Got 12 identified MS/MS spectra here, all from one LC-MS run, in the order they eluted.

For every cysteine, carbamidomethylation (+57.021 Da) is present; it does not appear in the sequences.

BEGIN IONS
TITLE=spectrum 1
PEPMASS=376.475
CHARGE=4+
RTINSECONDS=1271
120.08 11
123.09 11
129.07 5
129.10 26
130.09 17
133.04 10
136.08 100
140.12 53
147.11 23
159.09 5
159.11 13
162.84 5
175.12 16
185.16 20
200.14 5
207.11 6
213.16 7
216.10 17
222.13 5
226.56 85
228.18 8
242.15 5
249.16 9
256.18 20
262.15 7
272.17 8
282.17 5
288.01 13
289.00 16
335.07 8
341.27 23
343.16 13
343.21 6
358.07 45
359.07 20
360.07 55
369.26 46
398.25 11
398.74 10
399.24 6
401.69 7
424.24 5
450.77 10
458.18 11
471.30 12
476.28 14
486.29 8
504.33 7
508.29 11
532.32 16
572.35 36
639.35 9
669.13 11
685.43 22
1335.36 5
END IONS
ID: RVIYASQITAKPR
Confidence in the match: 0.99
Theoretical neutral mass: 1501.8729 Da
Share of listed intensity explained: 39%
Bonds covered: 9 of 12
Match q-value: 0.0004
Source protein: Elongation factor 2 (LOS1, Q9ASR1)
Protein positions: 712-724
Residues the ladder does not order: R1-V2, S6-Q7, A10-K11
Peak labels: b2-NH3++ = 120.08; Imm-Y = 136.08; y1 = 175.12; a2 = 228.18; b2 = 256.18; y2 = 272.17; a3 = 341.27; y6++ = 343.21; b3 = 369.26; y7-H2O++ = 398.25; y7-NH3++ = 398.74; y8++ = 450.77; y4 = 471.30; y9++ = 486.29; a4 = 504.33; b4 = 532.32; y5 = 572.35; y6 = 685.43

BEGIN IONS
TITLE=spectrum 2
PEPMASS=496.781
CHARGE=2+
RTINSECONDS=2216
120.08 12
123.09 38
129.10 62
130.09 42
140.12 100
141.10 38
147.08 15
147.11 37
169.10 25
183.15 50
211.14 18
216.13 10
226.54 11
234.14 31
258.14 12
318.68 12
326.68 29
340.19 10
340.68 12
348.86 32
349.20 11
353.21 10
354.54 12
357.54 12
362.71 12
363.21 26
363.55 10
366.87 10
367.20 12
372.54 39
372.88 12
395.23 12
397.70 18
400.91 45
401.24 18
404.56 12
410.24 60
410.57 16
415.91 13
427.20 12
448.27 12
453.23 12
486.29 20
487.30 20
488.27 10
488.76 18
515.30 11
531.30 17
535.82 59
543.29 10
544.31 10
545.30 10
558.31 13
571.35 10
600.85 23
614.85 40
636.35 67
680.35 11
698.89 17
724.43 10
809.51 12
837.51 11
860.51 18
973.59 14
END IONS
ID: VTIHANPLAG
Confidence in the match: 0.90
Theoretical neutral mass: 991.5451 Da
Share of listed intensity explained: 9%
Bonds covered: 4 of 9
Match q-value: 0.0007
Residues the ladder does not order: V1-I3, H4-N6, A9-G10
Peak labels: y2 = 147.08; b6++ = 318.68; y7++ = 340.19; b7++ = 367.20; precursor-NH3++ = 488.27; b6 = 636.35

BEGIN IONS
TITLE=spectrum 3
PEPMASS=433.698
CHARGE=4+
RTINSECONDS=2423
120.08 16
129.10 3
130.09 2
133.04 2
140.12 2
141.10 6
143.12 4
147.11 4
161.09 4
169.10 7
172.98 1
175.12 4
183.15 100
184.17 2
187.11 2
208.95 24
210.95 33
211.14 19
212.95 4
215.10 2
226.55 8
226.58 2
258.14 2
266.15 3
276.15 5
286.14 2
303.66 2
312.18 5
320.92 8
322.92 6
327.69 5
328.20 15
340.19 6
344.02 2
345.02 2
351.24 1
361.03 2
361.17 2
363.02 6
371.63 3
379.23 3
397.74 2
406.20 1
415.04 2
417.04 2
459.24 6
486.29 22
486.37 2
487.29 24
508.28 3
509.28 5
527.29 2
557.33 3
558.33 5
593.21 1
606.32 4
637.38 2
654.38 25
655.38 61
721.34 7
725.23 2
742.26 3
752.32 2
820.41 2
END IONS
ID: CSGHNADVAVDFFHR
Confidence in the match: 0.90
Theoretical neutral mass: 1730.7583 Da
Share of listed intensity explained: 11%
Bonds covered: 7 of 14
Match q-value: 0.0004
Residues the ladder does not order: C1-D7, V8-A9
Peak labels: Imm-F = 120.08; a1 = 133.04; y1 = 175.12; y4++ = 303.66; y2 = 312.18; y5++ = 361.17; b7++ = 371.63; y3 = 459.24; y4 = 606.32; y5 = 721.34; b7-NH3 = 725.23; b7 = 742.26; y6 = 820.41

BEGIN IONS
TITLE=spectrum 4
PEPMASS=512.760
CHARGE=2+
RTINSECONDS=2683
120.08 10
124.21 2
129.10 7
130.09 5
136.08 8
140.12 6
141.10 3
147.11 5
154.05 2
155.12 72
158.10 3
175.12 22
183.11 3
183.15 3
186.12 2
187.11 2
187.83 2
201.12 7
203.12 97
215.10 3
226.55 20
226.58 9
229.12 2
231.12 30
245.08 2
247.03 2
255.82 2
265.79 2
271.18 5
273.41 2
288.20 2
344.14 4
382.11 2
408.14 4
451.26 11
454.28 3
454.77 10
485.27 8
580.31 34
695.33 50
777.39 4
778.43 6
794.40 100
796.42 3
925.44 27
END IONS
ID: VMVDEYLR
Confidence in the match: 0.99
Theoretical neutral mass: 1023.5059 Da
Share of listed intensity explained: 66%
Bonds covered: 7 of 7
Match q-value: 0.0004
Residues the ladder does not order: none
Peak labels: Imm-Y = 136.08; y1 = 175.12; VD-CO internal = 187.11; a2 = 203.12; VD internal = 215.10; b2 = 231.12; DE internal = 245.08; y2-NH3 = 271.18; y2 = 288.20; VDE internal = 344.14; DEY internal = 408.14; y3 = 451.26; y4 = 580.31; y5 = 695.33; y6 = 794.40; y7 = 925.44

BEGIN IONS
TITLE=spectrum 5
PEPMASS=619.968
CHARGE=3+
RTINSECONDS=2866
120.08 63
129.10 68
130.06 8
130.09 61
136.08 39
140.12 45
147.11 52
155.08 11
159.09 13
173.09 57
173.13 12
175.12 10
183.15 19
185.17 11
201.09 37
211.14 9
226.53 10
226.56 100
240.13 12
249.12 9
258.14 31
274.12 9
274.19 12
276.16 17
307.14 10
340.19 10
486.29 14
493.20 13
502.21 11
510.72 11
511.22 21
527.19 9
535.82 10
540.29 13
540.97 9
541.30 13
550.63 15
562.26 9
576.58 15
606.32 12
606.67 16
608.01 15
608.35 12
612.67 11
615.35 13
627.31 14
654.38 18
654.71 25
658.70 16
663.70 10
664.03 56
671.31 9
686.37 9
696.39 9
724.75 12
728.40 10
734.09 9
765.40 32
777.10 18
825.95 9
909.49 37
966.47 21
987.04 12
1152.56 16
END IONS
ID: AEFGSITWSNPQHEVR
Confidence in the match: 0.99
Theoretical neutral mass: 1856.8806 Da
Share of listed intensity explained: 25%
Bonds covered: 8 of 15
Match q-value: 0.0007
Residues the ladder does not order: A1-E2, F3-I6, S9-N10, P11-Q12, H13-E14
Peak labels: Imm-F = 120.08; Imm-W = 159.09; a2 = 173.09; y1 = 175.12; b2 = 201.09; GSI-H2O internal = 240.13; GSI internal = 258.14; y2 = 274.19; y4 = 540.29; y10++ = 627.31; y6 = 765.40; y8 = 966.47; y9 = 1152.56

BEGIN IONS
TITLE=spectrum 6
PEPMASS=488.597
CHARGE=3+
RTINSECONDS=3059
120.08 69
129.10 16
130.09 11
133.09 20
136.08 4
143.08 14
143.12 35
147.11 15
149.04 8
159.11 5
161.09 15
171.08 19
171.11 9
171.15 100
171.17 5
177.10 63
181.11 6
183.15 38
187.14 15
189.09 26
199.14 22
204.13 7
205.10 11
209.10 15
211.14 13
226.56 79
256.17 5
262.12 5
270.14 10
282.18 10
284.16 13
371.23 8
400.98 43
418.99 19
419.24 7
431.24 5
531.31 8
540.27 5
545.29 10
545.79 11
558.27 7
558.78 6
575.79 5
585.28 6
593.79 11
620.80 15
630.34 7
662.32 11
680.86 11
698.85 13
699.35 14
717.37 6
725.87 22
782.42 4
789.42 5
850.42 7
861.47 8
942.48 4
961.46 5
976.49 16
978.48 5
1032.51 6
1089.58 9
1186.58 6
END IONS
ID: GFGIIDDSKAALEK
Confidence in the match: 0.99
Theoretical neutral mass: 1462.7668 Da
Share of listed intensity explained: 27%
Bonds covered: 7 of 13
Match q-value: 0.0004
Residues the ladder does not order: G1-F2, D7-K9, A10-E13
Peak labels: Imm-F = 120.08; y1-H2O = 129.10; y1-NH3 = 130.09; y1 = 147.11; a2 = 177.10; b2 = 205.10; AAL internal = 256.17; b3 = 262.12; y3-H2O = 371.23; y8++ = 431.24; y5 = 531.31; y10++ = 545.29; y10++ 13C = 545.79; y12++ = 630.34; y8 = 861.47; y9 = 976.49; y10 = 1089.58

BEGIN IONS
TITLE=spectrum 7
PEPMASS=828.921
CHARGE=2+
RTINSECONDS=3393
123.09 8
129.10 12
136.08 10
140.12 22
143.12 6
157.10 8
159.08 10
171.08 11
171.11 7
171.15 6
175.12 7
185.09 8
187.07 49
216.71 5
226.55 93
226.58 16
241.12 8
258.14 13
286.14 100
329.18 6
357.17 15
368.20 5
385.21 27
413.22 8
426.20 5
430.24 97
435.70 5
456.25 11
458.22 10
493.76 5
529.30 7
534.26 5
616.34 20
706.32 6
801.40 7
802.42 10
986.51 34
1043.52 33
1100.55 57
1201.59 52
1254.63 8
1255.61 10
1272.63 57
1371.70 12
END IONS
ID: DAVVATGGPSWSVPTGR
Confidence in the match: 0.99
Theoretical neutral mass: 1655.8267 Da
Share of listed intensity explained: 73%
Bonds covered: 12 of 16
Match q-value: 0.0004
Residues the ladder does not order: D1-A2, P9-S10, P14-G16
Peak labels: AV-CO internal = 143.12; PS-CO internal = 157.10; a2 = 159.08; AV internal = 171.11; y1 = 175.12; PS internal = 185.09; b2 = 187.07; a3 = 258.14; b3 = 286.14; VATG internal = 329.18; b4 = 385.21; y4-NH3 = 413.22; y4 = 430.24; b5 = 456.25; y9++ = 493.76; y5 = 529.30; y6 = 616.34; y7 = 802.42; y9 = 986.51; y10 = 1043.52; y11 = 1100.55; y12 = 1201.59; y13-H2O = 1254.63; y13-NH3 = 1255.61; y13 = 1272.63; y14 = 1371.70

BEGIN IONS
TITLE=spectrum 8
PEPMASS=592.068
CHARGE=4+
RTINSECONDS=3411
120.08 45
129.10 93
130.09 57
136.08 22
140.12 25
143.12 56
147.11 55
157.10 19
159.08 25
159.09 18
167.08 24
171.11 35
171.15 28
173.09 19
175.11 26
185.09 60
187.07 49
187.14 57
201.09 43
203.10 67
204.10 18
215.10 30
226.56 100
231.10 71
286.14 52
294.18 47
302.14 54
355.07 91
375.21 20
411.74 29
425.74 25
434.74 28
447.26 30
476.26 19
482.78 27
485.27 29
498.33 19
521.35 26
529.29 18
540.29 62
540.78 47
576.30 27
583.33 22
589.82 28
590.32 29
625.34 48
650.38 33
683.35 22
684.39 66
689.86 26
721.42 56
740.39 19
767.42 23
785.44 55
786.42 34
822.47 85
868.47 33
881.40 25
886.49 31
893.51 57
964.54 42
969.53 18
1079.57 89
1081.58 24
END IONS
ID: QQTLQQFIEALSEAGALQYVK
Confidence in the match: 0.90
Theoretical neutral mass: 2364.2325 Da
Share of listed intensity explained: 19%
Bonds covered: 6 of 20
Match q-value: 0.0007
Residues the ladder does not order: Q1-I8, L11-G15, L17-V20
Peak labels: Imm-F = 120.08; y1-H2O = 129.10; y1-NH3 = 130.09; Imm-Y = 136.08; y1 = 147.11; y11++ = 589.82; y11++ 13C = 590.32; y12++ = 625.34; y5 = 650.38; y13++ = 689.86; y6 = 721.42

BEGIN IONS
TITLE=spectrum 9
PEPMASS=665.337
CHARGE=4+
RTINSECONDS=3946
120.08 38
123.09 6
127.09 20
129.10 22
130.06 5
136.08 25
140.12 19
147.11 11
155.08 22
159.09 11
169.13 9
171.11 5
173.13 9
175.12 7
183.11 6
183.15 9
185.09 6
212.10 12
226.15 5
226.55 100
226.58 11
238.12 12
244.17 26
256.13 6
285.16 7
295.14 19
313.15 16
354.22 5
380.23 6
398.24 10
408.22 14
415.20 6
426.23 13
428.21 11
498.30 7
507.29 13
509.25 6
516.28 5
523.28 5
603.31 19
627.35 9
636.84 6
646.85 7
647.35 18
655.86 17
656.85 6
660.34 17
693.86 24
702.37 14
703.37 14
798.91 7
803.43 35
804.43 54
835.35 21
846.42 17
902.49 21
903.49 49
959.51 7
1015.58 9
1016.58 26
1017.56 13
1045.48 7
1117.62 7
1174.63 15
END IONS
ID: EERDTFGPIQVPSDKLWGAQTQR
Confidence in the match: 0.90
Theoretical neutral mass: 2657.3198 Da
Share of listed intensity explained: 23%
Bonds covered: 8 of 22
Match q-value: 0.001
Residues the ladder does not order: E1-R3, D4-G7, P8-I9, Q10-V11, P12-K15, G18-Q22
Peak labels: Imm-F = 120.08; Imm-W = 159.09; y1 = 175.12; b3 = 415.20; PSDK internal = 428.21; y6 = 660.34; y12++ = 693.86; y14-NH3++ = 798.91; b7 = 835.35; y7 = 846.42; y16-H2O++ = 903.49; y8 = 959.51; b9 = 1045.48

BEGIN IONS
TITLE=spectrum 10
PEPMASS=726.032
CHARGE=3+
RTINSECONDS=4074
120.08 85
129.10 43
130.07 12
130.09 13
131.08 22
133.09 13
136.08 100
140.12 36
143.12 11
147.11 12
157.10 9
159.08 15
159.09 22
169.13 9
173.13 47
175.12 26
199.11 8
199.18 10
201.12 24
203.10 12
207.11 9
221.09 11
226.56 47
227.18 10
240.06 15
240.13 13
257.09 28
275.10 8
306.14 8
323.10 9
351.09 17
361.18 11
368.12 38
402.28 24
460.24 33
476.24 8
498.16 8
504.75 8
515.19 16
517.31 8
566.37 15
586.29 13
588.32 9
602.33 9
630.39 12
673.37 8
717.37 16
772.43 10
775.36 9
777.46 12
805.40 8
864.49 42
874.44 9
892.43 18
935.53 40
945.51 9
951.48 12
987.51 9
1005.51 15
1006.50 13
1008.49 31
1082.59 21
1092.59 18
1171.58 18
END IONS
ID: SAFEKLESIYGSFEKPSEK
Confidence in the match: 0.99
Theoretical neutral mass: 2175.0736 Da
Share of listed intensity explained: 42%
Bonds covered: 11 of 18
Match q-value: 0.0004
Residues the ladder does not order: S1-A2, E4-E7, S12-F13, P16-E18
Peak labels: Imm-F = 120.08; y1-H2O = 129.10; y1-NH3 = 130.09; a2 = 131.08; Imm-Y = 136.08; y1 = 147.11; b2 = 159.08; b3 = 306.14; y4 = 460.24; y8++ = 476.24; y9++ = 504.75; y10++ = 586.29; y5 = 588.32; y6 = 717.37; b7 = 805.40; b8-H2O = 874.44; b8 = 892.43; y8 = 951.48; b9-H2O = 987.51; b9 = 1005.51; b18-H2O++ = 1006.50; y9 = 1008.49; y10 = 1171.58

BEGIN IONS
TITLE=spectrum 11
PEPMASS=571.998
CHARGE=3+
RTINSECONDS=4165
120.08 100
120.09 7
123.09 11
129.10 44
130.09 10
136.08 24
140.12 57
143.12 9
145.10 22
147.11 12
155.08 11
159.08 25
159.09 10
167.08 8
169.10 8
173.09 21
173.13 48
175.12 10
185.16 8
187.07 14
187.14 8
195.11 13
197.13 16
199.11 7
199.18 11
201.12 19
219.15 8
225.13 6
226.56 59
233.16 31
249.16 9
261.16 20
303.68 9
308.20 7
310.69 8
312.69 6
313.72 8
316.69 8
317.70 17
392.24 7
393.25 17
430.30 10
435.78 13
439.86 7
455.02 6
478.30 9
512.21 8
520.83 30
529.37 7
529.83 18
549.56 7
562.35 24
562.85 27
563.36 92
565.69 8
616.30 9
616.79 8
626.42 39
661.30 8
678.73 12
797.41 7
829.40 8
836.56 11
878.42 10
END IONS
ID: ATSDFVKEPIPVIGLK
Confidence in the match: 0.90
Theoretical neutral mass: 1712.9713 Da
Share of listed intensity explained: 28%
Bonds covered: 6 of 15
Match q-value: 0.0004
Residues the ladder does not order: A1-T2, S3-E8, P9-I10, I13-L15
Peak labels: Imm-F = 120.08; y1-H2O = 129.10; y1-NH3 = 130.09; a2 = 145.10; y1 = 147.11; b2-H2O = 155.08; b2 = 173.09; PIP internal = 308.20; y6++ = 313.72; y4 = 430.30; y5 = 529.37; y6 = 626.42; y8 = 836.56; b8 = 878.42

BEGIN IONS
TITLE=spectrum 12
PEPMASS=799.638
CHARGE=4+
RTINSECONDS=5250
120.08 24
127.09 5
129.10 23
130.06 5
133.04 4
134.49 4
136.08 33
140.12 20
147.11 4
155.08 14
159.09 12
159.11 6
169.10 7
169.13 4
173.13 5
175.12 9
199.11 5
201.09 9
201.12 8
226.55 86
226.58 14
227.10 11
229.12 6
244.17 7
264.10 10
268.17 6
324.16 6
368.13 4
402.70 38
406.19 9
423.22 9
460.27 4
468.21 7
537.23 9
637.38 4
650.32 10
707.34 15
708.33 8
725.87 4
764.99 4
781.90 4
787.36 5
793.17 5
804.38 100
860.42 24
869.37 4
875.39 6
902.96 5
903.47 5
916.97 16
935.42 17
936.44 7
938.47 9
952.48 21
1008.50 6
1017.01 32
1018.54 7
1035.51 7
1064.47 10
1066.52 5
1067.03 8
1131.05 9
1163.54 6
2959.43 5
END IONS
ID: VKDMSQADFGRLELELAEVEMPGLMACR
Confidence in the match: 0.90
Theoretical neutral mass: 3194.5232 Da
Share of listed intensity explained: 54%
Bonds covered: 13 of 27
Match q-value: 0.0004
Residues the ladder does not order: V1-D8, F9-E15, A26-C27
Peak labels: Imm-F = 120.08; PG-CO internal = 127.09; Imm-C(cam) = 133.04; PG internal = 155.08; y1 = 175.12; AE internal = 201.09; EV-CO internal = 201.12; EV internal = 229.12; PGL internal = 268.17; y7++ = 402.70; y3 = 406.19; y8++ = 468.21; y4 = 537.23; y5 = 650.32; y6 = 707.34; y7-NH3 = 787.36; y7 = 804.38; b15++ = 860.42; b8 = 875.39; b16++ = 916.97; y8 = 935.42; b17++ = 952.48; b18-NH3++ = 1008.50; b18++ = 1017.01; y9 = 1064.47; b19++ = 1066.52; b20++ = 1131.05; y10 = 1163.54

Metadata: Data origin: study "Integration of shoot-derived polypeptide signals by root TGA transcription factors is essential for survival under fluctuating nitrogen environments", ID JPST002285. Source species: Arabidopsis thaliana. Peptides were generated by digestion with trypsin. Fragment spectra were generated by HCD and measured on Orbitrap Exploris 480.